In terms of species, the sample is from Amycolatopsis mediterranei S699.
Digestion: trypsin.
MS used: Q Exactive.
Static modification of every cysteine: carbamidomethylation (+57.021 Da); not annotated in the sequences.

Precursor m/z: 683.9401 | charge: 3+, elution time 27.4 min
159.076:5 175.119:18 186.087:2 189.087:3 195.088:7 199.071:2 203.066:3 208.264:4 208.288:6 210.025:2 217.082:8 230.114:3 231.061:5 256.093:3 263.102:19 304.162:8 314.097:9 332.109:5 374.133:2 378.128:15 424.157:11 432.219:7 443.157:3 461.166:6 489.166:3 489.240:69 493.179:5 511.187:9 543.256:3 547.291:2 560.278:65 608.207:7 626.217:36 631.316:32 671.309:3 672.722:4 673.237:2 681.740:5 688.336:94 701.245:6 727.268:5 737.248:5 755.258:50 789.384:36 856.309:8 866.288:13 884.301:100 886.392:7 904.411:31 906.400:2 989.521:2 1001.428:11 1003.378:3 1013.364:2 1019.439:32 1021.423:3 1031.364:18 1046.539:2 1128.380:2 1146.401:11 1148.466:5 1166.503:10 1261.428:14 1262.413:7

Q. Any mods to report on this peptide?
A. No modifications to list.

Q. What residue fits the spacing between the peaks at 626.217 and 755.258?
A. Between the peaks lies a gap of 129.041, matching glutamate (E), for which the residue mass is 129.043.

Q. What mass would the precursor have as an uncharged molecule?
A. Neutral mass: 2048.798 Da; formula: (m/z − 1.00728) × 3.

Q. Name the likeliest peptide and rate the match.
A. {"HGGGDSDEEFDDTGAAGQER": "almost certain, 99%"}

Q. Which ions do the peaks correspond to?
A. internal-TG (159.08) | y1 (175.12) | internal-GQ (186.09) | internal-DT-CO (189.09) | b2 (195.09) | internal-DT-H2O (199.07) | internal-DS (203.07) | internal-DT (217.08) | internal-TGA (230.11) | internal-DD (231.06) | internal-FD (263.10) | y2 (304.16) | internal-SDE-H2O (314.10) | internal-SDE (332.11) | internal-FDD (378.13) | b5 (424.16) | y3 (432.22) | y4 (489.24) | b6-H2O (493.18) | b6 (511.19) | y5-NH3 (543.26) | y5 (560.28) | b7-H2O (608.21) | b7 (626.22) | y6 (631.32) | y7-NH3 (671.31) | b13^2 (681.74) | y7 (688.34) | b14-H2O^2 (701.25) | a8 (727.27) | b8-H2O (737.25) | b8 (755.26) | y8 (789.38) | a9 (856.31) | b9-H2O (866.29) | b9 (884.30) | y9-H2O (886.39) | y9 (904.41) | y10-H2O (1001.43) | a10 (1003.38) | b10-H2O (1013.36) | y10 (1019.44) | b10 (1031.36) | b11-H2O (1128.38) | b11 (1146.40) | y11 (1166.50) | b12 (1261.43)

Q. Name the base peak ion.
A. It is b9 at m/z 884.301: the first 9 residues (HGGGDSDEE), charge 1+.

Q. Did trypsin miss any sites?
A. Count: 0.

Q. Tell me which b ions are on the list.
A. b2, b5, b6, b7, b8, b9, b10, b11, b12 and b13.